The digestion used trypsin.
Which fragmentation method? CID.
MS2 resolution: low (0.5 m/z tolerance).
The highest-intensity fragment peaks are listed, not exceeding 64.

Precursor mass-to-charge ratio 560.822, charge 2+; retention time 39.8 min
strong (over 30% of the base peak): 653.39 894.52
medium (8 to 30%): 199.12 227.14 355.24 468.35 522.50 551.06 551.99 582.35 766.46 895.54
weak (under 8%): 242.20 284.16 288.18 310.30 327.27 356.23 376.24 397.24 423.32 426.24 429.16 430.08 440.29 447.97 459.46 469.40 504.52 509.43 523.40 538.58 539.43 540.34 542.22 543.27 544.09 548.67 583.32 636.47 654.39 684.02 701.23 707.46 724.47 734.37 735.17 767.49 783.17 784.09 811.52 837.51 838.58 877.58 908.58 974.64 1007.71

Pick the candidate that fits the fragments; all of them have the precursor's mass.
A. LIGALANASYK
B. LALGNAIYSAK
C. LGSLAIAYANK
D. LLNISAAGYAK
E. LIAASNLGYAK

Pick A, LIGALANASYK.

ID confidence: high, 99%
Matched peaks: y9 (894.52), y6 (653.39), y9 isotope (895.54), y7 (766.46), precursor-H2O 2+ (551.99), b5 or y4 (468.35), a2 (199.12), b4 (355.24), y5 (582.35), b2 (227.14), b6 (539.43), y6 isotope (654.39), y7 isotope (767.49), y8 (837.51), y3 (397.24), y10 2+ (504.52), a5 (440.29), b3 (284.16), b9 (811.52), y2 (310.30), y9 2+ (447.97), b8 (724.47), b4 isotope (356.23), y5 isotope (583.32), b6 isotope (540.34), y8 isotope (838.58)